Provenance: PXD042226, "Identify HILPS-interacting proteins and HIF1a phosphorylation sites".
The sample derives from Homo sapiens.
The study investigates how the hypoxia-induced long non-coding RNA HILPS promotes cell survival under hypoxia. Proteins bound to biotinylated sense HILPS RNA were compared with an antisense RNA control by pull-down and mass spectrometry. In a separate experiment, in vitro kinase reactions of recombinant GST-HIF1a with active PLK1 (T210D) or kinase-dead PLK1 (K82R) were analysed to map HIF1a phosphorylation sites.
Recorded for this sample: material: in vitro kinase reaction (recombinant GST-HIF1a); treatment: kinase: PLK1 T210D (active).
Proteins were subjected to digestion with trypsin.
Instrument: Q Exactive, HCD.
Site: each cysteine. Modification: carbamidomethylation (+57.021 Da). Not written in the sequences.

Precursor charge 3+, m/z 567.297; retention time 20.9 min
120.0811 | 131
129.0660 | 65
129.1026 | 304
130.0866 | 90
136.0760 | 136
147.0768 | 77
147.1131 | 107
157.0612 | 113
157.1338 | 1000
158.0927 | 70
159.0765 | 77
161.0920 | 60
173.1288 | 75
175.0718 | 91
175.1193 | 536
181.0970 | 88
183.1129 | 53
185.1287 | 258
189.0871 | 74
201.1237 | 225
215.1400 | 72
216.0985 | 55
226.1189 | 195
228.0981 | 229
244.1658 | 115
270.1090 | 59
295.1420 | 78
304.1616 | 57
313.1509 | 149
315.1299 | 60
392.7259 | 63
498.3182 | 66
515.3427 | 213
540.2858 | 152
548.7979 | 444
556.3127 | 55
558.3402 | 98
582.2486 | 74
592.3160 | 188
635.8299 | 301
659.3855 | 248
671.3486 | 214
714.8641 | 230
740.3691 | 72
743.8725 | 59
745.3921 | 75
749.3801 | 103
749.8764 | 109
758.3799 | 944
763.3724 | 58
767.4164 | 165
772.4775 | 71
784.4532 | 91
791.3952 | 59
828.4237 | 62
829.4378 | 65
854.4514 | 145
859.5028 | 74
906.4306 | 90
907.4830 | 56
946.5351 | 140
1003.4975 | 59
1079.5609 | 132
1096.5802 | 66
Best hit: AISSASSPQSPGDALRR
Est. probability: 0.99
Mods: none | Elemental formula: C69H118N24O26 | Share of listed intensity explained: 70% | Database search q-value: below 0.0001 | Protein match: Zinc finger RNA-binding protein (ZFR, Q96KR1) | Protein positions: 954-970 | Organism: Homo sapiens | Measured neutral mass: 1698.869 Da | Residues whose order the peaks leave open: A1-I2, P8-S10, P11-D13, A14-R16
Peak labels: 147.0768 (int(SS-28)); 157.0612 (int(SS-18)); 157.1338 (a(2)); 158.0927 (y(1)-17); 159.0765 (int(SA)); 173.1288 (int(IS-28)); 175.0718 (int(SS)); 175.1193 (y(1)); 183.1129 (int(IS-18)); 185.1287 (b(2)); 201.1237 (int(IS)); 216.0985 (int(QS)); 226.1189 (int(PQ)); 244.1658 (a(3)); 270.1090 (int(PGD)); 295.1420 (int(SPQ-18)); 313.1509 (int(SPQ)); 392.7259 (y(7)^2+); 498.3182 (y(4)-17); 515.3427 (y(4)); 540.2858 (y(10)-17^2+); 548.7979 (y(10)^2+); 582.2486 (int(PQSPGD)); 592.3160 (y(11)^2+); 635.8299 (y(12)^2+); 671.3486 (y(13)^2+); 714.8641 (y(14)^2+); 749.3801 (y(15)-18^2+); 749.8764 (y(15)-18^2+ M+1); 758.3799 (y(15)^2+); 767.4164 (y(7)-17); 854.4514 (y(8)-17); 1079.5609 (y(10)-17); 1096.5802 (y(10))